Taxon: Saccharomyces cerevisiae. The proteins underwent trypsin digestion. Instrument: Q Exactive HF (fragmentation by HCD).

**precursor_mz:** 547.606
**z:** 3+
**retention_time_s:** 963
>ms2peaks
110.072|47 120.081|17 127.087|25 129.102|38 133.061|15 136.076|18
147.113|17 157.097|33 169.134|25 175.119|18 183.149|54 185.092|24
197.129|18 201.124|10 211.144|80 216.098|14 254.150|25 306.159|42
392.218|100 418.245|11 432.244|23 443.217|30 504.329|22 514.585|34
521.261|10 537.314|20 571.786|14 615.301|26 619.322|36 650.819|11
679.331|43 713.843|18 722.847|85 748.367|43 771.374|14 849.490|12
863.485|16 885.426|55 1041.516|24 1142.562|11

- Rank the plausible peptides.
  VPSGASTGVHEALEMR (prob. 99%)

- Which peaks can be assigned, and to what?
  175.119 = y1 | 306.159 = y2 | 619.322 = y5 | 748.367 = y6 | 885.426 = y7 | 443.217 = y7^2 | 1041.516 = y9 | 521.261 = y9^2 | 1142.562 = y10 | 571.786 = y10^2 | 615.301 = y11^2 | 650.819 = y12^2 | 679.331 = y13^2 | 722.847 = y14^2 | 771.374 = y15^2 | 514.585 = y15^3 | 197.129 = b2 | 713.843 = y14-18^2 | 169.134 = a2 | 129.102 = int(GV-28) | 157.097 = int(GV) | 185.092 = int(PS) | 216.098 = int(SGA) | 110.072 = immonium H